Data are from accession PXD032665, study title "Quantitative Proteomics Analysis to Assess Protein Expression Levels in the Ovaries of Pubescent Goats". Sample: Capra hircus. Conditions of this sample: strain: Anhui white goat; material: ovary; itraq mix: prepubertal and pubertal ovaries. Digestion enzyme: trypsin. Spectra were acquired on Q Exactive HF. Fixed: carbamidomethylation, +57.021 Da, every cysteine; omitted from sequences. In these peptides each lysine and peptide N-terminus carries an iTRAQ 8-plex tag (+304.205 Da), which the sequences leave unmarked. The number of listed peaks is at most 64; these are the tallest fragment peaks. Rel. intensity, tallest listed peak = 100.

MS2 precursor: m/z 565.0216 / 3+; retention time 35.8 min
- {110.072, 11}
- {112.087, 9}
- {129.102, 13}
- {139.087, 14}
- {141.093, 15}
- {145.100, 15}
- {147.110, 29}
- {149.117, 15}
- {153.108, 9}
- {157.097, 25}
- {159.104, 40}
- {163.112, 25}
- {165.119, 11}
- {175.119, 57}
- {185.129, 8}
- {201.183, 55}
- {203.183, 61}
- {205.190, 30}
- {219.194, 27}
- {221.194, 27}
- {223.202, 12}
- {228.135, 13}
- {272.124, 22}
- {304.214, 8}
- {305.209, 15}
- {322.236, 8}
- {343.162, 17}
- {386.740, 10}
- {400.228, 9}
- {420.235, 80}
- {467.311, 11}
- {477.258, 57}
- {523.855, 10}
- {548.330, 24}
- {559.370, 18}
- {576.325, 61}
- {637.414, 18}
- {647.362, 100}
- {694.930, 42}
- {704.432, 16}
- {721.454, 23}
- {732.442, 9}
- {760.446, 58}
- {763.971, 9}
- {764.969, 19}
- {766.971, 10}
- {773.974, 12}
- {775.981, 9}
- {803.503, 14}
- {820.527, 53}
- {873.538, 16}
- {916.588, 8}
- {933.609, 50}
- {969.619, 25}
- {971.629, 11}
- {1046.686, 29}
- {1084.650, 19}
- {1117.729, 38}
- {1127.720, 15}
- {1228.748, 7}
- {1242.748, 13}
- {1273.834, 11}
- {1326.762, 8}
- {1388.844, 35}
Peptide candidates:
#1 N[Deamidated]GVALIVNKR, 0.70
#2 N[Deamidated]GVAIIVNKR, 0.30
The I/L forms fit the peaks equally well.
Precursor neutral mass: 1692.043 Da
Annotated peaks (top candidate): imm(R-17) at 112.09, internal-GV-28 at 129.10, internal-GV at 157.10, y1 at 175.12, internal-AL at 185.13, internal-GVA at 228.14, y2^2 at 304.21, cleaved tag at 305.21, b1 at 420.24, y5^2 at 467.31, b2 at 477.26, y6^2 at 523.86, a3 at 548.33, y7^2 at 559.37, b3 at 576.33, y9^2 at 637.41, b4 at 647.36, y3-17 at 704.43, y3 at 721.45, b5 at 760.45, y4-17 at 803.50, y4 at 820.53, b6 at 873.54, y5-17 at 916.59, y5 at 933.61, y6 at 1046.69, y7 at 1117.73, y9 at 1273.83